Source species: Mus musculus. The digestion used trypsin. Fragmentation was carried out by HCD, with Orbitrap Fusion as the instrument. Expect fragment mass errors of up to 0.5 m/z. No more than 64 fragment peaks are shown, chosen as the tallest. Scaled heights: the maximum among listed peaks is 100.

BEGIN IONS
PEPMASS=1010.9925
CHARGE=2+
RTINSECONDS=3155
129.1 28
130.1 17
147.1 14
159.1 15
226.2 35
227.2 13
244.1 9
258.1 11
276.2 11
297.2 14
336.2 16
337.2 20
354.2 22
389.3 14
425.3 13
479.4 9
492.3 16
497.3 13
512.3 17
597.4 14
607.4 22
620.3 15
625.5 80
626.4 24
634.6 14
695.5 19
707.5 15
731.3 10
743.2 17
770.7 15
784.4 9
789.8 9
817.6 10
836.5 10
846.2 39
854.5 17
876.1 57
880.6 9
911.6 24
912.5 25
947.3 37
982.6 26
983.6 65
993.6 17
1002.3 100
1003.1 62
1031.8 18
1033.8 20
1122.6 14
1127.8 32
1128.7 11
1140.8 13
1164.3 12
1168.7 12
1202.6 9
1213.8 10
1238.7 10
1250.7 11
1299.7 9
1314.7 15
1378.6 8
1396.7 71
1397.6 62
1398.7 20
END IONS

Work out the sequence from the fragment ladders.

Precursor (2+) at m/z 1010.9925: neutral mass 2019.970 Da.

y ladder (C-terminus first), start = water + proton (19.018):
y1 147.1: +128.1 = K/Q
y2 276.2: +129.1 = E
y3 389.3: +113.1 = L/I
y4 492.3: +103.0 = C
y? 620.3: +128.0 = a gap consistent with K/Q, or A + G
y? 707.5: +87.2 = S
y? 854.5: +147.0 = F
y? 982.6: +128.1 = K/Q
y? 1299.7: +317.1 = a gap consistent with M + W
y? 1396.7: +97.0 = P
From the last y ion up to MH+: 624.3 = a gap that this step does not resolve

The b-ion series, read from the N-terminus, with a start of 1.007 (one proton):
b2 226.2: +225.2 = a gap consistent with K/Q + P
b3 354.2: +128.0 = K/Q
b4 425.3: +71.1 = A
b5 512.3: +87.0 = S
b6 625.5: +113.2 = L/I
b? 1314.7: +689.2 = a gap that this step does not resolve

So far the sequence reads [gap 225.2](K/Q)ASLP[gap 317.1](K/Q)FS[gap 128.0]CLE(K/Q), with masses in place of the unread parts. Leu and Ile weigh the same, so both are written L.

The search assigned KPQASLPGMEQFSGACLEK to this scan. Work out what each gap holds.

- KP: calculated 225.148, observed 225.2
- GME: calculated 317.105, observed 317.1
- GA: calculated 128.059, observed 128.0
The peptide's calculated mass is 2019.976 Da.

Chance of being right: 0.99
Peak annotations: y1 147.1, y2 276.2, y3 389.3, y4 492.3, y6 620.3, y7 707.5, y8 854.5, y9 982.6, y12 1299.7, y13 1396.7, y18²⁺ 947.3, b2 226.2, b3 354.2, b4 425.3, b5 512.3, b6 625.5, b12 1314.7, y1-H2O 129.1, y2-H2O 258.1, y8-H2O 836.5, y13-H2O 1378.6, b3-H2O 336.2, b3-NH3 337.2, b6-H2O 607.4, a6 597.4, precursor-H2O²⁺ 1002.3, b6 M+1 626.4, y13 M+1 1397.6